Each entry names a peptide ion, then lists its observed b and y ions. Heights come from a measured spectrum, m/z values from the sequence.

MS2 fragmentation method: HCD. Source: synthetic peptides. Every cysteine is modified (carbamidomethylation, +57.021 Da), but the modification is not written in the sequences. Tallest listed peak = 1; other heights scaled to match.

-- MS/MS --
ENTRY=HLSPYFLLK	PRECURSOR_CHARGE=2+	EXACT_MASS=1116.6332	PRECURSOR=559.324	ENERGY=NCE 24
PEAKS
980.582, 0.290 y8
971.535, 0.150 b8
867.497, 1.000 y7
858.451, 0.210 b7
780.465, 0.190 y6
745.367, 0.110 b6
598.298, 0.030 b5
520.349, 0.020 y4
486.271, 0.010 b8++
429.729, 0.070 b7++
373.281, 0.040 y3
373.187, 0.030 b6++
338.182, 0.130 b3
260.197, 0.100 y2
251.150, 0.860 b2
147.113, 0.120 y1

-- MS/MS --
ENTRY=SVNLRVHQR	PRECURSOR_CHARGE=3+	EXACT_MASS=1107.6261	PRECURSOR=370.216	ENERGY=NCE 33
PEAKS
570.336, 0.010 b5
539.305, 0.130 y4
511.304, 0.160 y8++
467.764, 0.040 b8++
461.770, 1.000 y7++
440.236, 0.130 y3
404.749, 0.150 y6++
348.207, 0.030 y5++
303.178, 0.070 y2
220.622, 0.020 y3++
187.108, 0.050 b2
175.119, 0.310 y1

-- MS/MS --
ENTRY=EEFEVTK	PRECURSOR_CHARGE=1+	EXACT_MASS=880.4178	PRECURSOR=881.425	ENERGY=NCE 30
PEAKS
752.383, 0.110 y6
735.320, 0.130 b6
634.272, 0.300 b5
623.340, 0.220 y5
259.092, 0.180 b2
248.160, 1.000 y2
147.113, 0.360 y1